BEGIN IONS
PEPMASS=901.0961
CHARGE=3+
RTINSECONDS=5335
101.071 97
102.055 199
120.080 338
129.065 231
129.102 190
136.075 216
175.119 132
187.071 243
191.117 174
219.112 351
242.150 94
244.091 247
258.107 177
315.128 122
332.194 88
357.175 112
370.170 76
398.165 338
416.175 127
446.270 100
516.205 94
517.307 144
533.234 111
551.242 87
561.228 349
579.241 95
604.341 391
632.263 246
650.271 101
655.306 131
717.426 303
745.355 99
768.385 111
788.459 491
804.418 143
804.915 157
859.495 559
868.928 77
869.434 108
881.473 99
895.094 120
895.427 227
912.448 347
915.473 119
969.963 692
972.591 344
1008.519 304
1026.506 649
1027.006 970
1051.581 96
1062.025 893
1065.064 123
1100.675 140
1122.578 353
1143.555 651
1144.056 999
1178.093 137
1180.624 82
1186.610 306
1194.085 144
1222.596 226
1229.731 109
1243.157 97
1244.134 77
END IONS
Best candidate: AGEGTYALDSESC[+57.0215]MEKLAALSASLAR [confident]
PTMs: carbamidomethylation on C13
Formula: C112H185N31O42S2
Share of listed intensity explained: 77%
Backbone bonds with an ion: 20 of 25
Protein: Pescadillo homolog (PES1, O00541)
Organism: Homo sapiens
Fragment ions: 1144.056 -> y21^2+ isotope, 1027.006 -> y19^2+ isotope, 1062.025 -> y20^2+, 969.963 -> y18^2+, 1143.555 -> y21^2+, 1026.506 -> y19^2+, 859.495 -> y9, 788.459 -> y8, 604.341 -> y6, 561.228 -> b6-H2O, 912.448 -> y17^2+, 972.591 -> y10, 398.165 -> b5-H2O, 717.426 -> y7, 244.091 -> GEG internal, 632.263 -> b7-H2O, 187.071 -> GE internal, 129.065 -> b2, 895.427 -> precursor-NH3^3+, 1222.596 -> y23^2+, 136.075 -> immonium Y, 102.055 -> immonium E, 258.107 -> b3, 804.915 -> y15^2+ isotope, 517.307 -> y5, 1194.085 -> y22^2+, 804.418 -> y15^2+, 1100.675 -> y11, 175.119 -> y1, 416.175 -> b5, 315.128 -> b4, 895.094 -> precursor-H2O^3+, 1229.731 -> y12, 869.434 -> y16^2+ isotope, 650.271 -> b7, 446.270 -> y4, 745.355 -> b8-H2O, 101.071 -> a2, 579.241 -> b6, 551.242 -> a6, 868.928 -> y16^2+

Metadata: Species: Homo sapiens. Recorded for this sample: extract: whole proteome; method: triplex SILAC (light/medium/heavy), basic reversed-phase fractionation, Q Exactive; silac mix: light lenalidomide 1 uM, medium lenalidomide 10 uM, heavy DMSO; fraction: 17. The digest was prepared with trypsin. Acquired with HCD fragmentation.